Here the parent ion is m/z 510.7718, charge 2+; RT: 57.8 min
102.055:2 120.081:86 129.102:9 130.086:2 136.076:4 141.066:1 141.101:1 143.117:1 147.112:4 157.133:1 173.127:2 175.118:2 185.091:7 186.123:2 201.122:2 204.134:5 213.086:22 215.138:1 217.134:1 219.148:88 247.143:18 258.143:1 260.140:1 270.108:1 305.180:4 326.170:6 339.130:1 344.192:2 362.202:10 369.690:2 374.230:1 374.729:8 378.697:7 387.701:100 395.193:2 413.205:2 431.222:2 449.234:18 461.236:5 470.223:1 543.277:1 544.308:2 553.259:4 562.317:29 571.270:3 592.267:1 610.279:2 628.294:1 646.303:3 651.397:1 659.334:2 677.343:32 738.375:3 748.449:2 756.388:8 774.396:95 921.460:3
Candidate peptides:
#1 VFPDLSGTGK [secure]
Bond coverage: 9 of 9 | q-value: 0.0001 | Measured neutral mass: 1019.529 Da | Residues the ladder does not order: none
Peak labels:
102.055 2 unknown
120.081 86 immonium F
129.102 9 y1-H2O
130.086 2 y1-NH3
136.076 4 unknown
141.066 1 unknown
141.101 1 unknown
143.117 1 unknown
147.112 4 y1
157.133 1 unknown
173.127 2 internal LS-CO
175.118 2 unknown
185.091 7 internal PD-CO
186.123 2 y2-H2O
201.122 2 internal LS
204.134 5 y2
213.086 22 internal PD
215.138 1 unknown
217.134 1 unknown
219.148 88 a2
247.143 18 b2
258.143 1 internal LSG
260.140 1 unknown
270.108 1 unknown
305.180 4 y3
326.170 6 internal PDL
339.130 1 unknown
344.192 2 b3
362.202 10 y4
369.690 2 unknown
374.230 1 unknown
374.729 8 unknown
378.697 7 y8-H2O^2
387.701 100 y8^2
395.193 2 unknown
413.205 2 unknown
431.222 2 y5-H2O
449.234 18 y5
461.236 5 y9^2
470.223 1 internal PDLSG
543.277 1 unknown
544.308 2 y6-H2O
553.259 4 unknown
562.317 29 y6
571.270 3 internal PDLSGT
592.267 1 unknown
610.279 2 unknown
628.294 1 unknown
646.303 3 unknown
651.397 1 unknown
659.334 2 b6
677.343 32 y7
738.375 3 unknown
748.449 2 unknown
756.388 8 y8-H2O
774.396 95 y8
921.460 3 y9

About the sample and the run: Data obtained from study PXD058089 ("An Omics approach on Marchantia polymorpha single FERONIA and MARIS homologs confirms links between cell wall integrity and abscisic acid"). The sample was sourced from Marchantia polymorpha. Recorded for this sample: run type: fraction series; material: thallus with rhizoids; pooled conditions: Tak-1, Tak-2, Mpfer-1, Mpmri-1; extract: strong cation exchange fractionation; fraction: SCX fraction 5. Peptides were produced with trypsin as the protease. Instrument = Q Exactive Plus; fragmentation = HCD.